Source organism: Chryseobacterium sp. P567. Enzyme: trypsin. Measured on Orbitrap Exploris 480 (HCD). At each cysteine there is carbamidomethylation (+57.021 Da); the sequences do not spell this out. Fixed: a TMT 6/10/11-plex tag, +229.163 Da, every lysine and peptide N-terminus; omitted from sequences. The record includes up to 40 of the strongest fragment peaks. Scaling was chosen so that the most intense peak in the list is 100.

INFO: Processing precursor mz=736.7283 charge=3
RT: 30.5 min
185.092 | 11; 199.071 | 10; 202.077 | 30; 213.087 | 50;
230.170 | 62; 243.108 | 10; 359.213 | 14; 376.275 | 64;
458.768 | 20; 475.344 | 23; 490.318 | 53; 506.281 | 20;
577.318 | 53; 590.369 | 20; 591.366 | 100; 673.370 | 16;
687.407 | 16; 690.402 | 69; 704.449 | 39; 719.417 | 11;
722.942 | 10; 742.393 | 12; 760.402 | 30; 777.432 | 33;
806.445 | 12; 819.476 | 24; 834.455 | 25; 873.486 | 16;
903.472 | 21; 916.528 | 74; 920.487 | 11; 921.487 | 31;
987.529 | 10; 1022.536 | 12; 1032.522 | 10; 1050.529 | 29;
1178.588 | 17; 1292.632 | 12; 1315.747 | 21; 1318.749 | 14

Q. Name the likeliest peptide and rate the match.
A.
1) EFALSGSEQNPDITNK - good, 90%

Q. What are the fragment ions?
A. 185.092 [PD-CO internal] | 213.087 [PD internal] | 230.170 [intact tag] | 243.108 [QN internal] | 359.213 [b1] | 376.275 [y1] | 458.768 [y6++] | 490.318 [y2] | 506.281 [b2] | 577.318 [b3] | 591.366 [y3] | 690.402 [b4] | 704.449 [y4] | 777.432 [b5] | 819.476 [y5] | 834.455 [b6] | 903.472 [b7-H2O] | 916.528 [y6] | 921.487 [b7] | 1022.536 [a8] | 1032.522 [b8-H2O] | 1050.529 [b8] | 1178.588 [b9] | 1292.632 [b10]

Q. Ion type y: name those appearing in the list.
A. y1, y2, y3, y4, y5 and y6.

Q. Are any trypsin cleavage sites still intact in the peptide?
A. No.